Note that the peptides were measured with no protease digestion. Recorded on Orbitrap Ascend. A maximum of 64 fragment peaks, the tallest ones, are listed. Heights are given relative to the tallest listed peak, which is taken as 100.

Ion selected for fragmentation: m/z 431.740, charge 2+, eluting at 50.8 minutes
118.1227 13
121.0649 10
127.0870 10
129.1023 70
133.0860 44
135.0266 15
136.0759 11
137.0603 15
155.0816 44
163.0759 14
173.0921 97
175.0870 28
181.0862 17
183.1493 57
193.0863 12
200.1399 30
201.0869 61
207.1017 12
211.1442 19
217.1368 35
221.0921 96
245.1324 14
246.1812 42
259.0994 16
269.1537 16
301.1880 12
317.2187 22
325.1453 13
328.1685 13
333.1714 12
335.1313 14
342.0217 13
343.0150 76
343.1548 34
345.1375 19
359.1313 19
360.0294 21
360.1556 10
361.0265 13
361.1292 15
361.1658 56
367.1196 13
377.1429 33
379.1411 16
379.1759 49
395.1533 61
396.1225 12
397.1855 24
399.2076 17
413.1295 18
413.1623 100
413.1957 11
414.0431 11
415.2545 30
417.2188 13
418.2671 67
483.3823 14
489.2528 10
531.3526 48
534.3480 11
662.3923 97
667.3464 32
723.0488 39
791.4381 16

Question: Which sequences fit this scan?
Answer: AEMLTAKV (almost certain, 99%)

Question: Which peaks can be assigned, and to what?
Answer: 173.0921 a2, 201.0869 b2, 246.1812 y2, 301.1880 int. TAK, 317.2187 y3, 417.2188 int. MLTA, 418.2671 y4, 531.3526 y5, 662.3923 y6, 791.4381 y7

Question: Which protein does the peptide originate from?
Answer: Rho GTPase-activating protein 29 (ARHGAP29, Q52LW3), residues 105 to 112.

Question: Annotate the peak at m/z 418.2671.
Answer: The peak at m/z 418.2671 comes from y4, that is, the last 4 residues (TAKV), charge 1+.